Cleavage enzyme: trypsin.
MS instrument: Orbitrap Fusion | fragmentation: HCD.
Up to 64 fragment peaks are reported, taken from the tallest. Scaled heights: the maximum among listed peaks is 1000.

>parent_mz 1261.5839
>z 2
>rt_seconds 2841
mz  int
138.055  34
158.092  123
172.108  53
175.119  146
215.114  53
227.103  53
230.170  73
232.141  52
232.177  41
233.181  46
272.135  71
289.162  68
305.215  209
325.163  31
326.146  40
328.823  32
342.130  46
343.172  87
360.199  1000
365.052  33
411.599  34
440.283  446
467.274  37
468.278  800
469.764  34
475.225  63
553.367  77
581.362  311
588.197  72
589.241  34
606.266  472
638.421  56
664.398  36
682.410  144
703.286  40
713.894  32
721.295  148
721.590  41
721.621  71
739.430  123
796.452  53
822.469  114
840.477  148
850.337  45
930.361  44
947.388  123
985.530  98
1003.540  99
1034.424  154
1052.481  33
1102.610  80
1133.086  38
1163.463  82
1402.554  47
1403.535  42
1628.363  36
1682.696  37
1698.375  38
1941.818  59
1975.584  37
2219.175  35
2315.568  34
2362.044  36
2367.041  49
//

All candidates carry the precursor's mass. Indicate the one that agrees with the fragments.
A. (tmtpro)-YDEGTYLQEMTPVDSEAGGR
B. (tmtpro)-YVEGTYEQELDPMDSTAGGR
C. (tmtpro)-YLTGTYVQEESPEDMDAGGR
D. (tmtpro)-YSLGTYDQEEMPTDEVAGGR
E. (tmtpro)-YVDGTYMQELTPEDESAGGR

C, peptide (tmtpro)-YLTGTYVQEESPEDMDAGGR. Per candidate, the matched b and y ions number 5 for A, 5 for B, 20 for C, 5 for D and 5 for E.

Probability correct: 99%
Interpreted peaks: 158.092 -> y1-NH3 | 175.119 -> y1 | 215.114 -> y2-NH3 | 227.103 -> internal PE | 232.141 -> y2 | 272.135 -> y3-NH3 | 289.162 -> y3 | 305.215 -> intact tag | 342.130 -> internal PED | 343.172 -> y4-NH3 | 360.199 -> y4 | 440.283 -> a1 | 468.278 -> b1 | 475.225 -> y5 | 553.367 -> a2 | 581.362 -> b2 | 588.197 -> internal PEDMD | 589.241 -> y6-NH3 | 606.266 -> y6 | 664.398 -> b3-H2O | 682.410 -> b3 | 703.286 -> y7-H2O | 721.295 -> y7 | 739.430 -> b4 | 822.469 -> b5-H2O | 840.477 -> b5 | 850.337 -> y8 | 930.361 -> y9-NH3 | 947.388 -> y9 | 985.530 -> b6-H2O | 1003.540 -> b6 | 1034.424 -> y10 | 1102.610 -> b7 | 1163.463 -> y11 | 1402.554 -> y13-H2O | 1403.535 -> y13-NH3 | 1682.696 -> y15 | 1941.818 -> y18